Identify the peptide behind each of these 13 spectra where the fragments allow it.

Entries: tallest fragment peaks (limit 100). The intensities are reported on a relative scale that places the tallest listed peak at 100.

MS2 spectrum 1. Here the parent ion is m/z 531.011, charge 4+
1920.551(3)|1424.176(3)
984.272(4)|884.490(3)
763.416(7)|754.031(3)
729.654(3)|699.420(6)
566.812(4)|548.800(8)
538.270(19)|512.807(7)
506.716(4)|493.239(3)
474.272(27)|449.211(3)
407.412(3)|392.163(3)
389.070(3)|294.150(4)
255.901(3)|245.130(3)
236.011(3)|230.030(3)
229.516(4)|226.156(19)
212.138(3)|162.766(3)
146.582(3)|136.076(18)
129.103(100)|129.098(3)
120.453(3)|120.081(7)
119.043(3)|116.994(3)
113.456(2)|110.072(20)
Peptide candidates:
1) KYS(ph)TSHLDAFKPKPFM(ox)K, 35%
2) KYSTS(ph)HLDAFKPKPFM(ox)K, 35%
3) KYST(ph)SHLDAFKPKPFM(ox)K, 15%
Protein's organism: Exaiptasia diaphana; Precursor neutral mass: 2120.015 Da
Fragment ions (top candidate): 110.072 [H immonium] | 120.081 [F immonium] | 129.103 [y1-H2O] | 136.076 [Y immonium] | 294.150 [y2] | 392.163 [internal-PFM(ox)] | 474.272 [y4-CH4SO] | 493.239 [b9-H3PO4^2] | 506.716 [b8^2] | 538.270 [y4] | 699.420 [y6-CH4SO] | 763.416 [y6]

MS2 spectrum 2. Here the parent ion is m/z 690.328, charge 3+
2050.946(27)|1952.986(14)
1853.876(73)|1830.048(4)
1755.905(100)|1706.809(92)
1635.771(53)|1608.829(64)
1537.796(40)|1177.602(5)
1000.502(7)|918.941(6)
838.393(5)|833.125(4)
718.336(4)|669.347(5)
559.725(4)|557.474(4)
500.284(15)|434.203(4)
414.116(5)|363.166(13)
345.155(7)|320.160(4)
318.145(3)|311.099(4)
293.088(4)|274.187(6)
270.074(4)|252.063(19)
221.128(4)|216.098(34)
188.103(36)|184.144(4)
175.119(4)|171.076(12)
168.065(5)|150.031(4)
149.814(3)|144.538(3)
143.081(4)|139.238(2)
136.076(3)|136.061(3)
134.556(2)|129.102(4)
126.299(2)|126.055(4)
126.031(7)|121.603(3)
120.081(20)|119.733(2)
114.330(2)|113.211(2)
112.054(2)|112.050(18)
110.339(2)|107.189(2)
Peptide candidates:
1) NTFATVTHVSSKS(ph)EPEVR, 45%
2) NTFATVTHVSS(ph)KSEPEVR, 25%
3) NTFATVTHVS(ph)SKSEPEVR, 20%
Protein's organism: Exaiptasia diaphana; Precursor neutral mass: 2067.962 Da
Fragment ions (top candidate): 120.081 [F immonium] | 175.119 [y1] | 188.103 [a2] | 216.098 [b2] | 274.187 [y2] | 320.160 [internal-TFA] | 345.155 [b3-H2O] | 363.166 [b3] | 434.203 [b4] | 500.284 [y4] | 669.347 [y12-H3PO4^2] | 718.336 [y12^2] | 1000.502 [y9-H3PO4] | 1537.796 [y14-H3PO4] | 1608.829 [y15-H3PO4] | 1635.771 [y14] | 1706.809 [y15] | 1755.905 [y16-H3PO4] | 1853.876 [y16]

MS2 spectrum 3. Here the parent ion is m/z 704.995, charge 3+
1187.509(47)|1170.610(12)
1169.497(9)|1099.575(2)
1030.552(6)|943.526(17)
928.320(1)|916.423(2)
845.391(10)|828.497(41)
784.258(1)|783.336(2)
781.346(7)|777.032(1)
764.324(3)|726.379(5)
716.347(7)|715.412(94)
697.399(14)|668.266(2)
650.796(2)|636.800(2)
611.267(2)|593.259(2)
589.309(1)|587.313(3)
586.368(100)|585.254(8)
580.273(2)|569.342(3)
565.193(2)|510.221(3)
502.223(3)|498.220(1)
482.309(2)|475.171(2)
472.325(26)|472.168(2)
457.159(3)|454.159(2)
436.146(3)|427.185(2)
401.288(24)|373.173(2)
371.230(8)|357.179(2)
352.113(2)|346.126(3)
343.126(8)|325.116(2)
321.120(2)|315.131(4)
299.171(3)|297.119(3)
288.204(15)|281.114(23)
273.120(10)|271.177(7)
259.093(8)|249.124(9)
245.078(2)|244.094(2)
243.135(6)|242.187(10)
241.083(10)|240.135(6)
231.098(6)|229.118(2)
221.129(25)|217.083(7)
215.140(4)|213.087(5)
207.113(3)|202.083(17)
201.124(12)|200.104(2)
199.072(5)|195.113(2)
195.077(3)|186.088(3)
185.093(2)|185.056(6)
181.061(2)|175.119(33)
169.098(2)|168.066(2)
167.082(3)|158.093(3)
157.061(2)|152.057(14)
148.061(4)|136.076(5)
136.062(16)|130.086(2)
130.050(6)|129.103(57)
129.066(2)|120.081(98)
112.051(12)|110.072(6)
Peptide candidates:
1) LKESEEEAS(ph)SDLENALIR, 95%
Calculated monoisotopic mass: 2111.9624 Da; Protein's organism: Exaiptasia diaphana; Precursor neutral mass: 2111.963 Da
Fragment ions: 158.093 [y1-NH3] | 175.119 [y1] | 186.088 [internal-NA] | 199.072 [internal-ES-H2O] | 201.124 [internal-DL-CO] | 215.140 [internal-LE-CO] | 217.083 [internal-ES] | 229.118 [internal-DL] | 231.098 [internal-EE-CO] | 241.083 [internal-EE-H2O] | 242.187 [b2] | 243.135 [internal-LE] | 244.094 [internal-EN] | 259.093 [internal-EE] | 271.177 [y2-NH3] | 288.204 [y2] | 297.119 [internal-ENA-H2O] | 299.171 [internal-NAL] | 315.131 [internal-ENA] | 346.126 [internal-ESE] | 357.179 [internal-LEN] | 371.230 [b3] | 401.288 [y3] | 472.325 [y4] | 475.171 [internal-ESEE] | 569.342 [y5-NH3] | 586.368 [y5] | 650.796 [b12-H3PO4^2] | 697.399 [y6-H2O] | 715.412 [y6] | 716.347 [b6] | 828.497 [y7] | 845.391 [b7] | 916.423 [b8] | 943.526 [y8] | 1030.552 [y9] | 1099.575 [y10-H3PO4] | 1170.610 [y11-H3PO4] | 1187.509 [b11-H3PO4]

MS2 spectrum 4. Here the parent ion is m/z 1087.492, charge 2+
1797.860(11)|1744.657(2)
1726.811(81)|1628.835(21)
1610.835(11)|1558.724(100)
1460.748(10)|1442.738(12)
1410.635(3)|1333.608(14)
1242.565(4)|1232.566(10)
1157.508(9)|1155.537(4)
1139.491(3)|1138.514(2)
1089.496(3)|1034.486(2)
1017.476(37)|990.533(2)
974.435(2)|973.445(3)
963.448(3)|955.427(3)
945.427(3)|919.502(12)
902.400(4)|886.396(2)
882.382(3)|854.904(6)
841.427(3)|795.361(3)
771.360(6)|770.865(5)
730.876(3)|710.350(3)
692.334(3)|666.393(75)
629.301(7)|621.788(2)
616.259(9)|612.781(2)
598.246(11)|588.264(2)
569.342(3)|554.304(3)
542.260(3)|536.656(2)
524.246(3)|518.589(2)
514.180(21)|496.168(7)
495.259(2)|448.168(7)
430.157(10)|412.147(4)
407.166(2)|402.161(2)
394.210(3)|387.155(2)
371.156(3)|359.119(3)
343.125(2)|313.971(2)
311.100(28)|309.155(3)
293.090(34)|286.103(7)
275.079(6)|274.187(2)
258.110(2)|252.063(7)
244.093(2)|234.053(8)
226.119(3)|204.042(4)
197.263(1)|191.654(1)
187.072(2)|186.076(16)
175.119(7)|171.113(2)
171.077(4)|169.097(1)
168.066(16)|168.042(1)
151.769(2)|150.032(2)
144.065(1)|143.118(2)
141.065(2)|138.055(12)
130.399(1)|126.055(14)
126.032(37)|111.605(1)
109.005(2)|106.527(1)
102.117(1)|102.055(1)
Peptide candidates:
1) SDSSAPAPQTGSAPSS(ph)PPPTVR, 80%
2) SDSSAPAPQTGSAPS(ph)SPPPTVR, 15%
Protein's organism: Exaiptasia diaphana; Precursor neutral mass: 2172.969 Da
Fragment ions (top candidate): 169.097 [internal-AP] | 175.119 [y1] | 226.119 [internal-PQ] | 274.187 [y2] | 359.119 [b4-H2O] | 394.210 [internal-PAPQ] | 430.157 [b5-H2O] | 448.168 [b5] | 495.259 [internal-PAPQT] | 542.260 [internal-PQTGSA] | 569.342 [y5] | 588.264 [a7] | 598.246 [b7-H2O] | 616.259 [b7] | 666.393 [y6] | 730.876 [y15-H3PO4^2] | 770.865 [y15-H2O^2] | 771.360 [y15-NH3^2] | 854.904 [y17-H2O^2] | 919.502 [y9-H3PO4] | 990.533 [y10-H3PO4] | 1017.476 [y9] | 1139.491 [b13-H2O] | 1157.508 [b13] | 1232.566 [y12] | 1333.608 [y13] | 1460.748 [y15-H3PO4] | 1558.724 [y15] | 1628.835 [y17-H3PO4] | 1726.811 [y17] | 1797.860 [y18]

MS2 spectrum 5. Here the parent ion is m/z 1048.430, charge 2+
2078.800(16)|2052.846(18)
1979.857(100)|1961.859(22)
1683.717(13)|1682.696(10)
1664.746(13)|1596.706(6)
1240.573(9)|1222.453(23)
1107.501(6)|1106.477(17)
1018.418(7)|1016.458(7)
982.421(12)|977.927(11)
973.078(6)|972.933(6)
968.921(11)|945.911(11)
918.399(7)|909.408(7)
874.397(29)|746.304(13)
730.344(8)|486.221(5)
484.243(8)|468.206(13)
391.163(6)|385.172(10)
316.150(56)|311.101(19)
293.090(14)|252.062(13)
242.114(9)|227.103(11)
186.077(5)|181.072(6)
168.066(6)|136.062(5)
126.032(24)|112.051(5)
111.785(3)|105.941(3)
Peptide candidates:
1) SGPLEM(ox)DKPPGDGNTTS(ph)PEA, 80%
2) SGPLEM(ox)DKPPGDGNT(ph)TSPEA, 5%
Precursor neutral mass: 2094.845 Da
Fragment ions (top candidate): 242.114 [b3] | 316.150 [y3] | 385.172 [y4-H3PO4] | 391.163 [internal-M(ox)DK] | 484.243 [b5] | 486.221 [y5-H3PO4] | 730.344 [internal-PLEM(ox)DK] | 746.304 [b7] | 874.397 [b8] | 1222.453 [y12]

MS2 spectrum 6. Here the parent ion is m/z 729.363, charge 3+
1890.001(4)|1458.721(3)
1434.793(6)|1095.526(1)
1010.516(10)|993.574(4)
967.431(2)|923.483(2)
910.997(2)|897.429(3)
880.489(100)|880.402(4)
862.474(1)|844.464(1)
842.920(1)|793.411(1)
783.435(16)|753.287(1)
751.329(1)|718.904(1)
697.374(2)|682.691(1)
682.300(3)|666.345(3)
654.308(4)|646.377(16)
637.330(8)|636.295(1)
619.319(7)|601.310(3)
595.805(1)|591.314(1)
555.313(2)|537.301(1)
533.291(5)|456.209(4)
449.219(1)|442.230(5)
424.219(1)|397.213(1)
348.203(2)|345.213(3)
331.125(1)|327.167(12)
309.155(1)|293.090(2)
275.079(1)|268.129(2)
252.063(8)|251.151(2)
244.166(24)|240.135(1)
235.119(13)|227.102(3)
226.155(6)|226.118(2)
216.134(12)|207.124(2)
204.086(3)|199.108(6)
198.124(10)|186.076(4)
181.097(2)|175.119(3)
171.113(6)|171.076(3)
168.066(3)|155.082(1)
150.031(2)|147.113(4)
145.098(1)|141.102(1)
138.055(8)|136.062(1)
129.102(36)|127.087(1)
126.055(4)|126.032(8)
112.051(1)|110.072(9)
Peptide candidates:
1) TPS(ph)KEEPESKIPHLSTTPK, 65%
2) T(ph)PSKEEPESKIPHLSTTPK, 35%
Precursor neutral mass: 2185.067 Da
Fragment ions (top candidate): 110.072 [H immonium] | 129.102 [y1-H2O] | 147.113 [y1] | 171.113 [a2] | 181.097 [b2-H2O] | 198.124 [internal-SK-H2O] | 199.108 [b2] | 207.124 [internal-PH-CO] | 216.134 [internal-SK] | 226.155 [y2-H2O] | 227.102 [internal-EP] | 235.119 [internal-PH] | 244.166 [y2] | 251.151 [internal-HL] | 268.129 [b3-H3PO4] | 345.213 [y3] | 348.203 [internal-IPH] | 442.230 [internal-PESK] | 533.291 [y5] | 555.313 [internal-PESKI] | 637.330 [internal-PHLSTT] | 646.377 [y6] | 654.308 [b6-H3PO4] | 783.435 [y7] | 862.474 [y8-H2O] | 880.402 [b8-H3PO4] | 880.489 [y8] | 910.997 [y16^2] | 967.431 [b9-H3PO4] | 993.574 [y9] | 1095.526 [b10-H3PO4] | 1434.793 [y13] | 1890.001 [y17-H3PO4]

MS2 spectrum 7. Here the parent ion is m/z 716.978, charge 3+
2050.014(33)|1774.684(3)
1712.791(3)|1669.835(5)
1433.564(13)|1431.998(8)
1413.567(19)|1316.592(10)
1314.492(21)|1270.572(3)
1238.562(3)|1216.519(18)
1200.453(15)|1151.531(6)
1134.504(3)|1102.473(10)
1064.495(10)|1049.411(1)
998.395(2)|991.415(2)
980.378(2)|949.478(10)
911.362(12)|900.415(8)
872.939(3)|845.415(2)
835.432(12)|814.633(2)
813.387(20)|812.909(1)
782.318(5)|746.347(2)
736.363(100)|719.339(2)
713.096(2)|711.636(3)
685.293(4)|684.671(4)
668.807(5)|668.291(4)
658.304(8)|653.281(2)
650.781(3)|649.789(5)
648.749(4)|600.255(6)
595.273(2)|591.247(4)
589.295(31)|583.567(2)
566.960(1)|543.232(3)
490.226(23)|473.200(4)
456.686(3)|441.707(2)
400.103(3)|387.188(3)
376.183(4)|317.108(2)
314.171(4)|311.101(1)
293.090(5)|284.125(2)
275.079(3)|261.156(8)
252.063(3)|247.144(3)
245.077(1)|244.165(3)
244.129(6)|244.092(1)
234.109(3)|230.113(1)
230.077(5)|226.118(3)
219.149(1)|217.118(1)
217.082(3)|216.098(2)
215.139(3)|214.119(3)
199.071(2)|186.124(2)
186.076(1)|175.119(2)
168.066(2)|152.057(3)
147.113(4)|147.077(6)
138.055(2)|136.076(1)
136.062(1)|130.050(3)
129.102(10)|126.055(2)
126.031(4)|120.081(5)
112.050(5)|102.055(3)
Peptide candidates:
1) SGSRLS(ph)NESSDNVFVNDNK, 35%
2) SGS(ph)RLSNESSDNVFVNDNK, 30%
3) S(ph)GSRLSNESSDNVFVNDNK, 30%
Precursor neutral mass: 2147.912 Da
Fragment ions (top candidate): 102.055 [E immonium] | 120.081 [F immonium] | 129.102 [y1-H2O] | 147.113 [y1] | 186.124 [internal-NV-CO] | 199.071 [internal-ES-H2O] | 214.119 [internal-NV] | 216.098 [internal-NE-CO] | 217.082 [internal-ES] | 219.149 [internal-VF-CO] | 230.077 [internal-DN] | 244.092 [internal-NE] | 244.129 [y2-NH3] | 247.144 [internal-VF] | 261.156 [y2] | 317.108 [internal-SDN] | 376.183 [y3] | 473.200 [y4-NH3] | 490.226 [y4] | 589.295 [y5] | 648.749 [b12-H2O^2] | 719.339 [y6-NH3] | 736.363 [y6] | 782.318 [b7] | 813.387 [b8-H3PO4] | 835.432 [y7] | 900.415 [b9-H3PO4] | 911.362 [b8] | 949.478 [y8] | 980.378 [b9-H2O] | 998.395 [b9] | 1064.495 [y9] | 1102.473 [b11-H3PO4] | 1134.504 [y10-NH3] | 1151.531 [y10] | 1200.453 [b11] | 1216.519 [b12-H3PO4] | 1238.562 [y11] | 1314.492 [b12] | 1413.567 [b13]

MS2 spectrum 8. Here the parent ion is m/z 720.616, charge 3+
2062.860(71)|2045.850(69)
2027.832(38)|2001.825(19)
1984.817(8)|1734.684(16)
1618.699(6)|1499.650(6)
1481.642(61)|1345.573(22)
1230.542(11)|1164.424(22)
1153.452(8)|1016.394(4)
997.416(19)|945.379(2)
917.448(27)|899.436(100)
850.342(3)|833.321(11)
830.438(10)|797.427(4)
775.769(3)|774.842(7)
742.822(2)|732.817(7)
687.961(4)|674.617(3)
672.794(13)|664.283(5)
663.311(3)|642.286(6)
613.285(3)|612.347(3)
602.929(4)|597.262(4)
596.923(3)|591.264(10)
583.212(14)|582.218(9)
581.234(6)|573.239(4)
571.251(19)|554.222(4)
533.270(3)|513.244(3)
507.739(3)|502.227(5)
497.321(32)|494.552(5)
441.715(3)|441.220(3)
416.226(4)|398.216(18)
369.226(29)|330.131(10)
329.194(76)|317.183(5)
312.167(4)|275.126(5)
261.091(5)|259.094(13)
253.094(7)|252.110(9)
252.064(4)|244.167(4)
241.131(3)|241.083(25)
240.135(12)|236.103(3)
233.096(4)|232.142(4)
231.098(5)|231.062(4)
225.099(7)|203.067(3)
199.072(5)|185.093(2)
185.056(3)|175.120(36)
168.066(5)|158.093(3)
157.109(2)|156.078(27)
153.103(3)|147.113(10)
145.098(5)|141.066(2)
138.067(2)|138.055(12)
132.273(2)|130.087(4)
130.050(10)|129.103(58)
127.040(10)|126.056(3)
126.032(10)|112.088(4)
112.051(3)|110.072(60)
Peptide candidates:
1) (ac)-SEANHHNSEDTREDS(ph)PGR, 98%
Calculated monoisotopic mass: 2158.8301 Da; Protein's organism: Exaiptasia diaphana; Precursor neutral mass: 2158.826 Da
Fragment ions: 110.072 [H immonium] | 112.088 [R-NH3 immonium] | 130.050 [b1] | 157.109 [y1-H2O] | 158.093 [y1-NH3] | 175.120 [y1] | 231.098 [a2] | 232.142 [y2] | 241.083 [b2-H2O] | 259.094 [b2] | 312.167 [y3-NH3] | 329.194 [y3] | 330.131 [b3] | 398.216 [y4-H3PO4] | 502.227 [internal-EDTR] | 507.739 [y9-H3PO4^2] | 513.244 [y5-H3PO4] | 581.234 [b5] | 582.218 [b10^2] | 642.286 [y6-H3PO4] | 672.794 [y12-H3PO4^2] | 687.961 [precursor-H3PO4^3] | 899.436 [y8-H3PO4] | 997.416 [y8] | 1230.542 [y11-H3PO4] | 1481.642 [y13-H3PO4] | 1618.699 [y14-H3PO4]

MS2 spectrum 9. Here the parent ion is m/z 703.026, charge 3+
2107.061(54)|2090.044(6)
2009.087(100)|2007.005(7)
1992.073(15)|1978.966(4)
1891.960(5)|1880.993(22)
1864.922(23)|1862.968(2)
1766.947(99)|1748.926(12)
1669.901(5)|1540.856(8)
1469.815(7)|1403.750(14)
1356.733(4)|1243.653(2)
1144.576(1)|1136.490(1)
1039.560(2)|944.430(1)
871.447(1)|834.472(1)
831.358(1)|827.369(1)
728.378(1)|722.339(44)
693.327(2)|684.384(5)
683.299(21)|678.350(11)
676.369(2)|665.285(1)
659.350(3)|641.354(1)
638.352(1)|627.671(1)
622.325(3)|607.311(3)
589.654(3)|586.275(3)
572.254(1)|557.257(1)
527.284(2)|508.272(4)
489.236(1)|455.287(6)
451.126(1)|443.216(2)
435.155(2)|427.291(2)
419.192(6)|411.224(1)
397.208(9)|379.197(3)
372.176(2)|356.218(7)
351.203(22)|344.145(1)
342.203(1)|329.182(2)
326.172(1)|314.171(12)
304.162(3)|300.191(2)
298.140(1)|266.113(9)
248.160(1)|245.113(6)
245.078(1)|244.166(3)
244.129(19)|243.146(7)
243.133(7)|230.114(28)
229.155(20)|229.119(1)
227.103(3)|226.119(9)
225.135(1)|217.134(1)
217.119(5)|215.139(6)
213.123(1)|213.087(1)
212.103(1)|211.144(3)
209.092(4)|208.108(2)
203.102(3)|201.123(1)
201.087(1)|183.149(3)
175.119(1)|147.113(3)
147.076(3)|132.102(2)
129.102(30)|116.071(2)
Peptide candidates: none found
Precursor neutral mass: 2106.056 Da

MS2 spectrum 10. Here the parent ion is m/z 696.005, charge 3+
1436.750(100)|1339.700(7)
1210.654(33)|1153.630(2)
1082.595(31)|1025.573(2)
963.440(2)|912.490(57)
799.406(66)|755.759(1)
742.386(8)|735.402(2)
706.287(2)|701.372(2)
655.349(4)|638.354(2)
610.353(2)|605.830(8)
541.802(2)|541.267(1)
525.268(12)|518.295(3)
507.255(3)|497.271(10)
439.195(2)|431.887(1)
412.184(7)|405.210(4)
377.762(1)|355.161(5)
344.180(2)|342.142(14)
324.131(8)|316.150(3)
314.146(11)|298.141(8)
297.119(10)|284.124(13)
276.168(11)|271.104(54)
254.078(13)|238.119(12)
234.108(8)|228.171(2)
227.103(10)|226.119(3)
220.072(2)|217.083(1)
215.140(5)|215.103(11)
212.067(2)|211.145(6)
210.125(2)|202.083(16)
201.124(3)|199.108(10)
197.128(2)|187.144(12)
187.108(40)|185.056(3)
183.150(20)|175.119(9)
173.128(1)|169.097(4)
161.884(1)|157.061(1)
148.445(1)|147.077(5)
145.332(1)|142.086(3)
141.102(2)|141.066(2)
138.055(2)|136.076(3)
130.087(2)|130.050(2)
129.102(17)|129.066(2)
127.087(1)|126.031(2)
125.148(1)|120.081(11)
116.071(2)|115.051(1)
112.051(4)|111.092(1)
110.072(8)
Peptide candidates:
1) SNS(ph)APLPEGAGIIGSHIETR, 99%
Calculated monoisotopic mass: 2084.9892 Da; Protein's organism: Exaiptasia diaphana; Precursor neutral mass: 2084.993 Da
Fragment ions: 110.072 [H immonium] | 129.066 [internal-GA] | 141.102 [internal-AP-CO] | 169.097 [internal-AP] | 175.119 [y1] | 183.150 [internal-PL-CO] | 185.056 [b2-NH3] | 199.108 [internal-PE-CO] | 202.083 [b2] | 211.145 [internal-PL] | 227.103 [internal-PE] | 271.104 [b3-H3PO4] | 276.168 [y2] | 284.124 [internal-PEG] | 342.142 [b4-H3PO4] | 344.180 [internal-IET] | 355.161 [internal-PEGA] | 405.210 [y3] | 412.184 [internal-PEGAG] | 439.195 [b5-H3PO4] | 518.295 [y4] | 525.268 [internal-PEGAGI] | 541.802 [y10^2] | 605.830 [y12^2] | 655.349 [y5] | 742.386 [y6] | 799.406 [y7] | 912.490 [y8] | 1025.573 [y9] | 1082.595 [y10] | 1153.630 [y11] | 1210.654 [y12] | 1339.700 [y13] | 1436.750 [y14]

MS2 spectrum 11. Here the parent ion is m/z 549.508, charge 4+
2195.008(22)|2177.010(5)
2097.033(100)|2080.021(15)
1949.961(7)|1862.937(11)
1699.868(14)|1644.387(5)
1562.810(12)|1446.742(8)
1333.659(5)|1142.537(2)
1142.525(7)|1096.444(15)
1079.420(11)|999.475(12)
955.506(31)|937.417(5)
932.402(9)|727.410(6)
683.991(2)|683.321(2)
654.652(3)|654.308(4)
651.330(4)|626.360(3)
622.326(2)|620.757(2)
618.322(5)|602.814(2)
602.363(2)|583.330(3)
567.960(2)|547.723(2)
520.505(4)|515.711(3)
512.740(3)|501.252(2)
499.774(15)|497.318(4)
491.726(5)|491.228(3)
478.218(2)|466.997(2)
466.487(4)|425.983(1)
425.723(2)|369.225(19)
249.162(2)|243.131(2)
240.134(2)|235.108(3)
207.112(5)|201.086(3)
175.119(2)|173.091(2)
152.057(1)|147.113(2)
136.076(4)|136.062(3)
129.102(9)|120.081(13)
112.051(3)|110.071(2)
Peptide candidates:
1) FSYHGS(ph)RDPIPMTEKPPR, 98%
Calculated monoisotopic mass: 2194.0031 Da; Protein's organism: Exaiptasia diaphana; Precursor neutral mass: 2194.003 Da
Fragment ions: 110.071 [H immonium] | 120.081 [F immonium] | 136.076 [Y immonium] | 175.119 [y1] | 207.112 [a2] | 235.108 [b2] | 249.162 [y4^2] | 369.225 [y3] | 497.318 [y4] | 512.740 [y17^4] | 583.330 [y10^2] | 620.757 [b10^2] | 626.360 [y5] | 654.308 [y16^3] | 683.321 [y17^3] | 727.410 [y6] | 932.402 [b8-H3PO4] | 955.506 [y8] | 1142.537 [b10-H3PO4] | 1562.810 [y14-H3PO4] | 1699.868 [y15-H3PO4] | 1862.937 [y16-H3PO4] | 1949.961 [y17-H3PO4] | 2195.008 [precursor]

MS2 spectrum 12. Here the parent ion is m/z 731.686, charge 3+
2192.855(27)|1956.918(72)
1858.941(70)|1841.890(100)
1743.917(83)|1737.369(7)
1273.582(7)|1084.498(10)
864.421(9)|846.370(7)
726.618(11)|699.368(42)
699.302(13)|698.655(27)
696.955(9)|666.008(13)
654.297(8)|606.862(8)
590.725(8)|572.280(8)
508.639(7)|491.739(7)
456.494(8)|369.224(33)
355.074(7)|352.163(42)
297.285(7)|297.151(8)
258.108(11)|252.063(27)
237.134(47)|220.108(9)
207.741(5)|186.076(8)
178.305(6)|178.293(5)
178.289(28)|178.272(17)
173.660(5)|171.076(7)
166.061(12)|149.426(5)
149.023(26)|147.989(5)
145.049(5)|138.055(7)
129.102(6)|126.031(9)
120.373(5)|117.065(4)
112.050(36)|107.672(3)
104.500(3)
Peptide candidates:
1) VHDPTTTSRPVSGPPQS(ph)PPR, 35%
2) VHDPTTTSRPVS(ph)GPPQSPPR, 10%
Precursor neutral mass: 2192.036 Da
Fragment ions (top candidate): 237.134 [b2] | 352.163 [b3] | 369.224 [y3] | 1743.917 [y17-H3PO4] | 1841.890 [y17] | 1858.941 [y18-H3PO4] | 1956.918 [y18]

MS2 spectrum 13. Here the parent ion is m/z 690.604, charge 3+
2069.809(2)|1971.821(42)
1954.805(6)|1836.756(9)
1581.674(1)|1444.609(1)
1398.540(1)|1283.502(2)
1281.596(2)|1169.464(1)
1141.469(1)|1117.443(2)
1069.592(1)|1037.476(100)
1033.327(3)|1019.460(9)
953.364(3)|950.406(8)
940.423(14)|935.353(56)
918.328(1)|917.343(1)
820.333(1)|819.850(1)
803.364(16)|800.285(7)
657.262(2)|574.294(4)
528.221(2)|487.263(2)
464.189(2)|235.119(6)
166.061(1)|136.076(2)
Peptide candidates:
1) YS(ph)TGHEYDPHNDSPTNR, 80%
2) YST(ph)GHEYDPHNDSPTNR, 20%
Protein's organism: Exaiptasia diaphana; Precursor neutral mass: 2068.790 Da
Fragment ions (top candidate): 136.076 [Y immonium] | 235.119 [internal-PH] | 464.189 [internal-DPHN] | 487.263 [y4] | 528.221 [b5-H3PO4] | 574.294 [y5] | 657.262 [b6-H3PO4] | 803.364 [y7] | 819.850 [y14^2] | 820.333 [b7-H3PO4] | 935.353 [b8-H3PO4] | 940.423 [y8] | 1019.460 [y9-H2O] | 1033.327 [b8] | 1037.476 [y9] | 1169.464 [b10-H3PO4] | 1283.502 [b11-H3PO4] | 1398.540 [b12-H3PO4] | 1444.609 [y12] | 1581.674 [y13] | 2069.809 [precursor]

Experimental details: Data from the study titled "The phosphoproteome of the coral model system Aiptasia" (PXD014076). The sample was obtained from Exaiptasia diaphana. Digestion of the proteins employed trypsin. The peak lists were processed by MaxQuant, which moves fragments of known charge to their 1+ m/z.